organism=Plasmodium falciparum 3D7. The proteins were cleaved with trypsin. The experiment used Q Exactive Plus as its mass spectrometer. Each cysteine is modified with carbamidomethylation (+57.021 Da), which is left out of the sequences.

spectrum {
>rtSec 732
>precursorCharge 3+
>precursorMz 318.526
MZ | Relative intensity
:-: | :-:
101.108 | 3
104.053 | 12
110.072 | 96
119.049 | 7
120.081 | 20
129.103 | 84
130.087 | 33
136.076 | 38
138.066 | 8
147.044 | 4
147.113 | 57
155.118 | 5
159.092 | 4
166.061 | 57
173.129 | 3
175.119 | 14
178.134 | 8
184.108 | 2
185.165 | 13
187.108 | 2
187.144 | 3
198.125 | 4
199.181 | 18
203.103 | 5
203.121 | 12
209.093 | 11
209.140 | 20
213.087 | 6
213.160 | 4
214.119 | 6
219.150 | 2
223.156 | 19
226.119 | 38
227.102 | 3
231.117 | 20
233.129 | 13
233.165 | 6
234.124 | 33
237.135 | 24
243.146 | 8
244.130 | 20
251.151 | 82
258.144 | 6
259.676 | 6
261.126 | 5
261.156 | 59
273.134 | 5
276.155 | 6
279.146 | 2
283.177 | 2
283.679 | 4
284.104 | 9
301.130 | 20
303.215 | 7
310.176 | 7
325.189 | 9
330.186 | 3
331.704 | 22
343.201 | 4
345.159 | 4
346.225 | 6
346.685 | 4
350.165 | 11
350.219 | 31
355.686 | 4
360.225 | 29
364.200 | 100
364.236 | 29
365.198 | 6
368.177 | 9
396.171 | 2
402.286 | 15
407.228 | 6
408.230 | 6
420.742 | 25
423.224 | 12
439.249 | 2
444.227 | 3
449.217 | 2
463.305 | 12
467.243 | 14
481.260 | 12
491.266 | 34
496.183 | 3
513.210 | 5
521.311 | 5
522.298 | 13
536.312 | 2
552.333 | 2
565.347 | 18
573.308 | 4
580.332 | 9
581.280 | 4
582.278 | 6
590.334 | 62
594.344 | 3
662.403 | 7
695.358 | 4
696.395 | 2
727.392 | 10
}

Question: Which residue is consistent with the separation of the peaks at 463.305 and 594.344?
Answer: The match is methionine (M): gap 131.039, residue mass 131.040.

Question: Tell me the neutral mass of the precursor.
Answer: 952.556 Da, found by subtracting 1.00728 from the m/z and multiplying the difference by 3.

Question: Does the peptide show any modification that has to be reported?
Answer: Nope.

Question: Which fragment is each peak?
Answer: [(101.108, "K immonium"), (104.053, "M immonium"), (110.072, "H immonium"), (129.103, "y1-H2O"), (130.087, "y1-NH3"), (147.113, "y1"), (199.181, "a2"), (203.121, "int(VM-CO)"), (209.140, "int(HV-CO)"), (214.119, "int(VN)"), (223.156, "int(IH-CO)"), (231.117, "int(VM)"), (237.135, "int(HV)"), (243.146, "y2-H2O"), (244.130, "y2-NH3"), (251.151, "int(IH)"), (261.156, "y2"), (330.186, "int(VMV)"), (343.201, "y3-NH3"), (345.159, "int(MVN)"), (346.225, "b3-H2O"), (350.219, "int(IHV)"), (355.686, "y6-NH3^2"), (360.225, "y3"), (364.200, "y6^2"), (364.236, "b3"), (368.177, "int(HVM)"), (420.742, "y7^2"), (444.227, "int(VMVN)"), (463.305, "b4"), (467.243, "int(HVMV)"), (481.260, "int(IHVM)"), (491.266, "y4"), (573.308, "y5-NH3"), (590.334, "y5"), (594.344, "b5"), (727.392, "y6")]

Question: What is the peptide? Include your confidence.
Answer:
1. LIHVMVNK: 99%
Likely co-fragmented peptide: YHPDVPYVKR (4+), giving y1 175.119, b2 301.130, y2 303.215, y3 402.286, b4 513.210, y4 565.347, y5 662.403